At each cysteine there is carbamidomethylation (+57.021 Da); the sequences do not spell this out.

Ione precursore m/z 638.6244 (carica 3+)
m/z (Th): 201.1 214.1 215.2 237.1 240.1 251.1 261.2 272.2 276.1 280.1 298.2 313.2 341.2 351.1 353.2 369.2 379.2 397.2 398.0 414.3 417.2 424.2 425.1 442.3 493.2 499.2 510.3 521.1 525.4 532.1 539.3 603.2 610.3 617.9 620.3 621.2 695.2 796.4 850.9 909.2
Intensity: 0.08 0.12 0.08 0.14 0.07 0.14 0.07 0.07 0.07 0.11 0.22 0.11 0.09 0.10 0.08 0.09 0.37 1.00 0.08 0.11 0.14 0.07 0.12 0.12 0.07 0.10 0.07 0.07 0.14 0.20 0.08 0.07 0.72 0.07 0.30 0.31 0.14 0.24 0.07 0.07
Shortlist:
1. YTYDGYEILTYDAGNR - fairly high
PTMs: none
Calculated mass: 1912.8479 Da
Share of listed intensity explained: 26%
Protein match: Probable metal-binding protein YrpE (yrpE, O05410)
Neutral mass: 1912.851 Da
Order taken from the database: Y1-I8, A13-R16
Explained peaks: b10++ (610.3), y7+ (796.4), y5+ (532.1), y6+ (695.2), a2+ (237.1), y4+ (417.2), y8+ (909.2)

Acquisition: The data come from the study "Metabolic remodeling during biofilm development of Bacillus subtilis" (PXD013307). The sample under study is from Bacillus subtilis subsp. subtilis NCIB 3610 = ATCC 6051 = DSM 10. The sample: strain: NCIB 3610; material: pellicle biofilm cells; time: 28 h. The digestion used trypsin. Precursor fragmentation: HCD. Fragment m/z values are accurate only to about 0.5.